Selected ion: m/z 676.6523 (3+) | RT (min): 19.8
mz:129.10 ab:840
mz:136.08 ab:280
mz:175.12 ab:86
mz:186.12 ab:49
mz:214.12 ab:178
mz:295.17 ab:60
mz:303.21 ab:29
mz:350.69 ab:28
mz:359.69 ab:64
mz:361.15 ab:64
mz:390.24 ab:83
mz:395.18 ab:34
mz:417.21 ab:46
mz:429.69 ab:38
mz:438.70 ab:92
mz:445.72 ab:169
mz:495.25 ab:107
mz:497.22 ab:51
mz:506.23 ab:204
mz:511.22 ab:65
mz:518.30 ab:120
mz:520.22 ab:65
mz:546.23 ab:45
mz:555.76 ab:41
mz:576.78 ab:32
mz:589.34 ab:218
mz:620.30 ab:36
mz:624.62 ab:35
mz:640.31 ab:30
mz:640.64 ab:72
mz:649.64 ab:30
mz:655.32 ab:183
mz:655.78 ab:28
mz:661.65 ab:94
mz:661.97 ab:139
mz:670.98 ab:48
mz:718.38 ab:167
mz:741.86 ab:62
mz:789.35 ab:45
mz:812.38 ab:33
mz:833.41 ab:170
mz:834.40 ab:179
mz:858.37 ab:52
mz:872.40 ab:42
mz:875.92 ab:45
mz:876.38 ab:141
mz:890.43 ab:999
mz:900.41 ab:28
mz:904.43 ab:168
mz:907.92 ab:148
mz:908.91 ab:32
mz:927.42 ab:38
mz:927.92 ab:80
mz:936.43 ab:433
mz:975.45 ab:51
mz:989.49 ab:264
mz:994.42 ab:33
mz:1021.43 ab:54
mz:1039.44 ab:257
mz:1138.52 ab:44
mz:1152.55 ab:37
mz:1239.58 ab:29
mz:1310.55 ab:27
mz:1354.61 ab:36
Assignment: VGMGQKDC[+57.0215]YVGDEAQSKR, highly likely, 90%
Calculated mass: 2026.9201 Da
Error: +7.4 ppm
Bond coverage: 11 of 17
Protein: Beta-actin-like protein 2 (ACTBL2, Q562R1)
Stretches of unproven order: V1-G2, M3-C8
Assigned peaks:
  175.12 y1
  303.21 y2
  390.24 y3
  518.30 y4
  589.34 y5
  295.17 y5 2+
  718.38 y6
  359.69 y6 2+
  833.41 y7
  417.21 y7 2+
  890.43 y8
  445.72 y8 2+
  989.49 y9
  495.25 y9 2+
  1152.55 y10
  576.78 y10 2+
  936.43 y16 2+
  624.62 y16 3+
  876.38 b8
  438.70 b8 2+
  1039.44 b9
  520.22 b9 2+
  1138.52 b10
  1310.55 b12
  655.78 b12 2+
  927.42 b17 2+
  350.69 y6-H2O 2+
  927.92 y16-NH3 2+
  858.37 b8-H2O
  429.69 b8-H2O 2+
  1021.43 b9-H2O
  511.22 b9-H2O 2+
  129.10 a2
  670.98 prec-NH3 3+
  136.08 imm(Y)

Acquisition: Origin (species): Homo sapiens. Method used for fragmentation: HCD.